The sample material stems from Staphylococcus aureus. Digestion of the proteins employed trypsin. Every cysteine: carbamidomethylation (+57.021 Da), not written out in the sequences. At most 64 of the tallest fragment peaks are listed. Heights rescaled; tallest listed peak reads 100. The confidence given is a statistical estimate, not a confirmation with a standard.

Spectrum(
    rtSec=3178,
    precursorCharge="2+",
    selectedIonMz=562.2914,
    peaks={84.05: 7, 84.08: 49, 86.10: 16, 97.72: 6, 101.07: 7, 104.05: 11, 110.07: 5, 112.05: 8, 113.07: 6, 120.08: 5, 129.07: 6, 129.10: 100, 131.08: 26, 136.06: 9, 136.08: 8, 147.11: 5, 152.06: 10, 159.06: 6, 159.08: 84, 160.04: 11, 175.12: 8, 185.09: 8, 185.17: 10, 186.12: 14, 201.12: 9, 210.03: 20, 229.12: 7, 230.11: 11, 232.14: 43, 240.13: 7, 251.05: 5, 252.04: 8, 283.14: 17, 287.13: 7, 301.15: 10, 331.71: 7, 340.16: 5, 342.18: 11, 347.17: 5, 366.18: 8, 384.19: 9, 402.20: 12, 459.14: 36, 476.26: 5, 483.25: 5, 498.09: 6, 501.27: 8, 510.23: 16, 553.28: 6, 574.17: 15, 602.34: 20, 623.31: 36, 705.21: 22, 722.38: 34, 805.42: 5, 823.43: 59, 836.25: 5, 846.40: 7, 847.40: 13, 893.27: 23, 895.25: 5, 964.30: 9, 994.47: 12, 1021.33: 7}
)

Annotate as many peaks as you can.
84.08 [imm. K-NH3] | 86.10 [imm. L/I] | 136.08 [imm. Y] | 175.12 [y1] | 232.14 [y2] | 283.14 [b3-H2O] | 301.15 [b3] | 347.17 [y3] | 384.19 [b4-H2O] | 402.20 [b4] | 476.26 [y8++] | 483.25 [b5-H2O] | 501.27 [b5] | 510.23 [y4] | 553.28 [precursor-H2O++] | 623.31 [y5] | 722.38 [y6] | 805.42 [y7-H2O] | 823.43 [y7]

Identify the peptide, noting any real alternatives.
{"DGKTVLYDGR": "99%"}

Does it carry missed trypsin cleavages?
Uncut after K3; total 1.